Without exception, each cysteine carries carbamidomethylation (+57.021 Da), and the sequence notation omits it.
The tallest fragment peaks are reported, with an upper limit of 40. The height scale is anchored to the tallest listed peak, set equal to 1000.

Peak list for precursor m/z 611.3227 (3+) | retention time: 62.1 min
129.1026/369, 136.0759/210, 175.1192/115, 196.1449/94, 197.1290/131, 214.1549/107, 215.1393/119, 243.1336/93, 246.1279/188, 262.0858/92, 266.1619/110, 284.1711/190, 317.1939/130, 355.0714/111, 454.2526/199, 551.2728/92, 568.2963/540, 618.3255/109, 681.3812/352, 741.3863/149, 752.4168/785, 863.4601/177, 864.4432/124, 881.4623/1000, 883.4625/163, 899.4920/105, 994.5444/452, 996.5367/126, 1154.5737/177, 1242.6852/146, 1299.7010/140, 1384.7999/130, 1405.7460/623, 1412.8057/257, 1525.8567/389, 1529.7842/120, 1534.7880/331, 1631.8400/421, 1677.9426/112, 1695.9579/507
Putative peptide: LSPEGIAIYAERVEER (probable)
Mods: none
Precursor error: -0.7 ppm
Explained intensity: 18%
Cleavages seen: 5 of 15
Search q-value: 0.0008
Organism: Candida albicans
Residues whose order the peaks leave open: L1-S2, G5-I6, A7-E15
Peak assignments:
175.1192: y1
618.3255: y10^2+
1405.7460: y12
1534.7880: y13
1631.8400: y14
136.0759: immonium Y

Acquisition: Source species: Candida albicans. Proteins were subjected to digestion with trypsin. Spectra were acquired on Q Exactive.